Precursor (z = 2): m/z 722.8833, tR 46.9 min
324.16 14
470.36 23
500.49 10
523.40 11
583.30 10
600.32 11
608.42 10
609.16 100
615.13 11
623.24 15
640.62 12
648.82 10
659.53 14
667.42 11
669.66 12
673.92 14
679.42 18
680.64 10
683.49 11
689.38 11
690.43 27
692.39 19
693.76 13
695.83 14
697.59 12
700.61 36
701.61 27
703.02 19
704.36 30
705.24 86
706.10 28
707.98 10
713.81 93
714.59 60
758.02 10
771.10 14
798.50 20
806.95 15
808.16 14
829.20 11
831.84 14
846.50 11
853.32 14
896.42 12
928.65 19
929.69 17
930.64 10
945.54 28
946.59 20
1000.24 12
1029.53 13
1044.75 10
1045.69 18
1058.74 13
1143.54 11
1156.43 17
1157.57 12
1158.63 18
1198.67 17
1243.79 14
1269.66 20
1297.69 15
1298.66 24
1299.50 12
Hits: {"IDASLNTFIWHK": 0.99}
PTMs: none | Elemental formula: C68H101N17O18 | Mass error: +0.7 ppm | Explained intensity: 29% | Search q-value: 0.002 | Protein's organism: Trypanosoma brucei
Matched peaks:
| m/z | ion |
|---|---|
| 609.16 | y10 2+ |
| 713.81 | precursor-H2O 2+ |
| 945.54 | y7 |
| 1298.66 | b11 |
| 470.36 | y3 |
| 946.59 | y7 iso1 |
| 1198.67 | y10-H2O |
| 1058.74 | y8 |
| 1299.50 | b11 iso1 |
| 1143.54 | b10-H2O |
| 583.30 | y4 |
| 500.49 | b5 |

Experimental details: The biological material was derived from Trypanosoma brucei. Proteins were proteolysed with trypsin. Spectra from LTQ Orbitrap, fragmentation method CID. MS2 resolution: low (0.5 m/z tolerance).